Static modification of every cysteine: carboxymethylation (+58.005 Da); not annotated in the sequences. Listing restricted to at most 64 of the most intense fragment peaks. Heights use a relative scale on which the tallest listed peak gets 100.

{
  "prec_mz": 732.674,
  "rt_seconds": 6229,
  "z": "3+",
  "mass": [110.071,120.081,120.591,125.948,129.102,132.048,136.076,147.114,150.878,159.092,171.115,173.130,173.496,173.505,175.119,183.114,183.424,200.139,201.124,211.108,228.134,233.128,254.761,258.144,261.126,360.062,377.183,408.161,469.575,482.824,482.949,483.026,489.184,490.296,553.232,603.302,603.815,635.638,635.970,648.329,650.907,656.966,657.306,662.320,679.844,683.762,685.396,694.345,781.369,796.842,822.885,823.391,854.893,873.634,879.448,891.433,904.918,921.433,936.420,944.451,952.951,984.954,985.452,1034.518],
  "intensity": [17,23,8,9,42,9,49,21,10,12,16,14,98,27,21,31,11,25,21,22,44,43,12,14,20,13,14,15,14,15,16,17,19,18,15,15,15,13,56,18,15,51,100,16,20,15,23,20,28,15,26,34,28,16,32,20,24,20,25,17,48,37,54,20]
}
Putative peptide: INPYM(ox)SSPCHIEM(ox)ILTEK
Confidence: 90%
Could also be: none in contention
Modified residues: oxidation on M5 and oxidation on M13; Chemical formula: C94H150N22O32S3; Calculated monoisotopic mass: 2194.9949 Da; Intensity explained: 47%; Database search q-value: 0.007; From protein: Large ribosomal subunit protein uL22 (RPL17, P18621); Species: Homo sapiens; Observed mass: 2195.000 Da; Residues whose order the peaks leave open: I1-N2, P8-I11, E12-I14, L15-E17
Peak identities: 110.071 -> immonium H; 129.102 -> y1-H2O; 136.076 -> immonium Y; 147.114 -> y1; 200.139 -> a2; 211.108 -> b2-NH3; 228.134 -> b2; 258.144 -> y2-H2O; 408.161 -> int PYM(ox); 490.296 -> y4; 656.966 -> y16+++; 657.306 -> y16+++ iso1; 694.345 -> y11++; 781.369 -> y13++; 822.885 -> y14-CH4SO++; 823.391 -> y14-CH4SO++ iso1; 854.893 -> y14++; 879.448 -> y7; 936.420 -> y15++; 952.951 -> y16-CH4SO++; 984.954 -> y16++; 985.452 -> y16++ iso1

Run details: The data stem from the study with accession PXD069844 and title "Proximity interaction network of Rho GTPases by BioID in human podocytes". The sample originates from Homo sapiens. Sample conditions: material: immortalized podocytes, streptavidin pulldown; treatment: BioID bait Cdc42; genotype: wild type. The peptides result from digestion with trypsin. These spectra were measured on Orbitrap Fusion.